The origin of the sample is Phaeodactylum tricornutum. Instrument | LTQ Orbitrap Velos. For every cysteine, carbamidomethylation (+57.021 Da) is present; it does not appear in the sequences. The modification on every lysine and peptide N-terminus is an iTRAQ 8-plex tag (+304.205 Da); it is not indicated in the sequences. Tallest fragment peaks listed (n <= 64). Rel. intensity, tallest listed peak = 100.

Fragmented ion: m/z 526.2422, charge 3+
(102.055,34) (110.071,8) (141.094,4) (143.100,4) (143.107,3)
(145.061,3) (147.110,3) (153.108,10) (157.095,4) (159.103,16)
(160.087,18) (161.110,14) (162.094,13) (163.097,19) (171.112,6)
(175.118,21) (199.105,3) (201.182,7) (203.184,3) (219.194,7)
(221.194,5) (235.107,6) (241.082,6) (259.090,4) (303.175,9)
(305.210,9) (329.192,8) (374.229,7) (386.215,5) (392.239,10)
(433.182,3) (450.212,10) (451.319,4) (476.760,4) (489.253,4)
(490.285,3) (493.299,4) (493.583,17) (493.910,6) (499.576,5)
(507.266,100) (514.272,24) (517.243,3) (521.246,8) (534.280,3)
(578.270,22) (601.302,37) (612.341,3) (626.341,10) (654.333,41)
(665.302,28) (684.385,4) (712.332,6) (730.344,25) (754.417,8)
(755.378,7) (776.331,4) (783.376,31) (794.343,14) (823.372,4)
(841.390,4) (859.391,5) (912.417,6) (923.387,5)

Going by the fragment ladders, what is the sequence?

The neutral mass of the precursor (m/z 526.2422, 3+) is 1575.705 Da.

From the C-terminus, the y series, with water plus one proton (19.018) as its origin:
y1 175.118: +156.100 = R
y2 303.175: +128.057 = Q
y3 450.212: +147.037 = M(+15.99)
y4 521.246: +71.034 = A
y5 578.270: +57.024 = G
y6 665.302: +87.032 = S
y7 794.343: +129.041 = E
y8 923.387: +129.044 = E
Step from the last y ion to MH+: 653.33 = an unresolved gap

b ions: N-terminus first, starting mass one proton (1.007):
b1 392.239: +391.232 = S with the terminal +304.21
b2 507.266: +115.027 = D
b3 654.333: +147.067 = F
b4 783.376: +129.043 = E
b5 912.417: +129.041 = E

The match is SDFEESGAM(ox)QR (calculated mass 1575.714 Da).

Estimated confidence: 99%
Fragment assignments: 175.118 [y1]; 303.175 [y2]; 450.212 [y3]; 521.246 [y4]; 578.270 [y5]; 665.302 [y6]; 794.343 [y7]; 923.387 [y8]; 392.239 [b1]; 507.266 [b2]; 654.333 [b3]; 783.376 [b4]; 912.417 [b5]; 386.215 [y3-CH4SO]; 433.182 [y3-NH3]; 514.272 [y5-CH4SO]; 601.302 [y6-CH4SO]; 730.344 [y7-CH4SO]; 776.331 [y7-H2O]; 859.391 [y8-CH4SO]; 489.253 [b2-H2O]; 626.341 [a3]; 755.378 [a4]; 145.061 [int(SG)]; 241.082 [int(EE-H2O)]; 259.090 [int(EE)]; 102.055 [imm(E)]; 305.210 [cleaved tag]